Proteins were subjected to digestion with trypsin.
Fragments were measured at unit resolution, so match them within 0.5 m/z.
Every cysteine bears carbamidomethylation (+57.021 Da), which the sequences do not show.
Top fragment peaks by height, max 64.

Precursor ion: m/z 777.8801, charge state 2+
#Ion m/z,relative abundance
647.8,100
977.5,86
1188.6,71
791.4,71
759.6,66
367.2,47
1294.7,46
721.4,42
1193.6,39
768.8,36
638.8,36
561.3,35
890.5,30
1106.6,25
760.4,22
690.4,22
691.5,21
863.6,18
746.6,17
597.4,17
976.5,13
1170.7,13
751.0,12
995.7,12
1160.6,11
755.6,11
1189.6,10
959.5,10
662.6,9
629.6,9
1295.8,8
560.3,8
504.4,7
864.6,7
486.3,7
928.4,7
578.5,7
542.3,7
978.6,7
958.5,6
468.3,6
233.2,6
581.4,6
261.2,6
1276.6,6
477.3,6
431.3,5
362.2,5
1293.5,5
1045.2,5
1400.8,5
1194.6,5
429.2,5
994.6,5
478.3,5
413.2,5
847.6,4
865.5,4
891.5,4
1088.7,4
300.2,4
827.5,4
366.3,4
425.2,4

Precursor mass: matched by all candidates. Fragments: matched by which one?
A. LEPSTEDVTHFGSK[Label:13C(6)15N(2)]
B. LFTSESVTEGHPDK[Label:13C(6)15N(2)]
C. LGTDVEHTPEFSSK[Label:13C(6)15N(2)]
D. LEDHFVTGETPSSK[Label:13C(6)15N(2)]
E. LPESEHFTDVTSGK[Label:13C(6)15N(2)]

(B)
A count of matched b and y ions gives 2 for A, 20 for B, 3 for C, 2 for D and 4 for E.

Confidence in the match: 0.99
Labelled peaks:
m/z 367.2: y3
m/z 504.4: y4
m/z 561.3: y5
m/z 690.4: y6
m/z 791.4: y7
m/z 890.5: y8
m/z 977.5: y9
m/z 1106.6: y10
m/z 1193.6: y11
m/z 597.4: y11^2
m/z 1294.7: y12
m/z 647.8: y12^2
m/z 721.4: y13^2
m/z 261.2: b2
m/z 362.2: b3
m/z 578.5: b5
m/z 865.5: b8
m/z 994.6: b9
m/z 1188.6: b11
m/z 1400.8: b13
m/z 486.3: y4-H2O
m/z 959.5: y9-H2O
m/z 1088.7: y10-H2O
m/z 1276.6: y12-H2O
m/z 638.8: y12-H2O^2
m/z 431.3: b4-H2O
m/z 560.3: b5-H2O
m/z 746.6: b7-H2O
m/z 847.6: b8-H2O
m/z 976.5: b9-H2O
m/z 1170.7: b11-H2O
m/z 233.2: a2
m/z 1160.6: a11
m/z 768.8: p-H2O^2
m/z 891.5: y8 13C
m/z 978.6: y9 13C
m/z 1189.6: b11 13C
m/z 1194.6: y11 13C
m/z 1295.8: y12 13C